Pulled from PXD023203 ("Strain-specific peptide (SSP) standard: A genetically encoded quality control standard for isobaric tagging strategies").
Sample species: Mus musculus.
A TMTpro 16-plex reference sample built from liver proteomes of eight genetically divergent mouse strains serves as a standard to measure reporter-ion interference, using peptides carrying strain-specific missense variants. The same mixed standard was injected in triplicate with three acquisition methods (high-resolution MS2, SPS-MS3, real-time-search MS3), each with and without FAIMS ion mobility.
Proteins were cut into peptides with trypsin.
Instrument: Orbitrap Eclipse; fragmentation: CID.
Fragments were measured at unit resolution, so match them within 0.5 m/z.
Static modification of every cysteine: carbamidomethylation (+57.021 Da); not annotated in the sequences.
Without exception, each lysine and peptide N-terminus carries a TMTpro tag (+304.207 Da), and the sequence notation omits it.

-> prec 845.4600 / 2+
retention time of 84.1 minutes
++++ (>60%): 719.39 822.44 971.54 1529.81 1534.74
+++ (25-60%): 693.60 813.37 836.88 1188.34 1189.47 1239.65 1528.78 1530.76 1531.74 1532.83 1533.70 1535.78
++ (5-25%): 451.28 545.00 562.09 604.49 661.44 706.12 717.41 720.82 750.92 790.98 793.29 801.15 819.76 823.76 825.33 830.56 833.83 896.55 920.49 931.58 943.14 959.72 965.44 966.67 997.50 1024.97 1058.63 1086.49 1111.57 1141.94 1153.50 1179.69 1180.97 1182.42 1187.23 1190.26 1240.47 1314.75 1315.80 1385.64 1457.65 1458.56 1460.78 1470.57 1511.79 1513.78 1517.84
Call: AS[Formyl]LDMFNQK (85%)
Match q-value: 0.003; Measured neutral mass: 1688.905 Da
Ion assignments:
- 451.28: y1
- 604.49: b3
- 693.60: y3
- 719.39: b4
- 836.88: prec-H2O(2+)
- 971.54: y5
- 997.50: b6
- 1086.49: y6
- 1111.57: b7
- 1239.65: b8
- 1240.47: b8 13C
- 1314.75: y8
- 1315.80: y8 13C